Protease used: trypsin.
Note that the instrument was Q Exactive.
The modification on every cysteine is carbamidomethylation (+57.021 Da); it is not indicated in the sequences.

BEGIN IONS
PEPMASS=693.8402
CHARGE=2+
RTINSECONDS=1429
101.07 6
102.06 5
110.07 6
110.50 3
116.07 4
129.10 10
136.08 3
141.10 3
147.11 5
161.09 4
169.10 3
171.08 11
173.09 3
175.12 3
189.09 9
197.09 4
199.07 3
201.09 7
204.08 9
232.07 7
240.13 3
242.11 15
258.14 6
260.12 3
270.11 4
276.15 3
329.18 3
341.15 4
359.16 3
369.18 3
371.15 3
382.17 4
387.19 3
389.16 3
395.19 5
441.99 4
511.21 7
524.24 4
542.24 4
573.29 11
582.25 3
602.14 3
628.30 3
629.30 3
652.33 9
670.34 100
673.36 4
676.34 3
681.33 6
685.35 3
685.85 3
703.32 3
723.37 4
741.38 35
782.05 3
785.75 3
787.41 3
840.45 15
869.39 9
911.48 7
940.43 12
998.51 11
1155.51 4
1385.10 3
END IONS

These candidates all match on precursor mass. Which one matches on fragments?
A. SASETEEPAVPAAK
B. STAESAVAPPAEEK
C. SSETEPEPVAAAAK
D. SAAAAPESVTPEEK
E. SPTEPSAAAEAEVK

Best fit: B
Tally of matched b and y ions: 2 for A, 11 for B, 1 for C, 2 for D and 1 for E.

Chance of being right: 0.99
Identified fragments:
102.06  imm E
129.10  y1-H2O+
141.10  int AP-CO
147.11  y1+
161.09  a2+
169.10  int AP
171.08  b2-H2O+
173.09  int TA
189.09  b2+
201.09  int AE
242.11  b3-H2O+
258.14  y2-H2O+
260.12  b3+
276.15  y2+
329.18  int SAVA
359.16  int AESA
371.15  b4-H2O+
387.19  y3-H2O+
389.16  b4+
395.19  int PPAE
524.24  int PPAEE
573.29  y5+
628.30  b7-H2O+
652.33  y6-H2O+
670.34  y6+
723.37  y7-H2O+
741.38  y7+
840.45  y8+
911.48  y9+
998.51  y10+